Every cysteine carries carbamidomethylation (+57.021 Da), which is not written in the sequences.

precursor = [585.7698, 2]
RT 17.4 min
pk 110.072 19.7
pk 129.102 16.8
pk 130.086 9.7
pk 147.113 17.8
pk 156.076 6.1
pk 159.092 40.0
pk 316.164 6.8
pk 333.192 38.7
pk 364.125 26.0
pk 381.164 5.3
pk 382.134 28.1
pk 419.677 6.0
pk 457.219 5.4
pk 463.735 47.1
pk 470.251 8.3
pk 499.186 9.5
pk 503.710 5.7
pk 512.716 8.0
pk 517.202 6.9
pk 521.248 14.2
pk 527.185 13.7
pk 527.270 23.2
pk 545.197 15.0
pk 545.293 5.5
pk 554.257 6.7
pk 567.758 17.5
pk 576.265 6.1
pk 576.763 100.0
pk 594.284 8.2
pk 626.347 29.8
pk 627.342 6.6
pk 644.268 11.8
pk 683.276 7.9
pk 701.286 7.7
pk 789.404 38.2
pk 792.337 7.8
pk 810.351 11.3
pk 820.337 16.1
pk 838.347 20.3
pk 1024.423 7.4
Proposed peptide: EDHYVGHWK
Probability: 99%
Formula: C54H71N15O15 | Monoisotopic mass: 1169.5254 Da | Cleavages seen: 8 of 8 | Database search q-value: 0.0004 | Neutral mass: 1169.525 Da
What each peak is: 110.072 imm(H), 129.102 y1-H2O, 130.086 y1-NH3, 147.113 y1, 159.092 imm(W), 316.164 y2-NH3, 333.192 y2, 364.125 b3-H2O, 381.164 int(GHW), 382.134 b3, 419.677 b7^2+, 457.219 int(HYVG), 463.735 y7^2+, 470.251 y3, 503.710 b8-H2O^2+, 512.716 b8^2+, 517.202 a4, 521.248 y8^2+, 527.185 b4-H2O, 527.270 y4, 545.197 b4, 576.763 parent-H2O^2+, 626.347 y5, 627.342 y5 M+1, 644.268 b5, 683.276 b6-H2O, 701.286 b6, 789.404 y6, 810.351 a7, 820.337 b7-H2O, 838.347 b7, 1024.423 b8

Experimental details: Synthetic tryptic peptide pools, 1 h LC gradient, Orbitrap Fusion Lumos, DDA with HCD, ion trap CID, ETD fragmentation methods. Conditions of this sample: run type: standard; material: synthetic tryptic peptide pool. Frag. method: HCD. Origin: chemical peptide synthesis.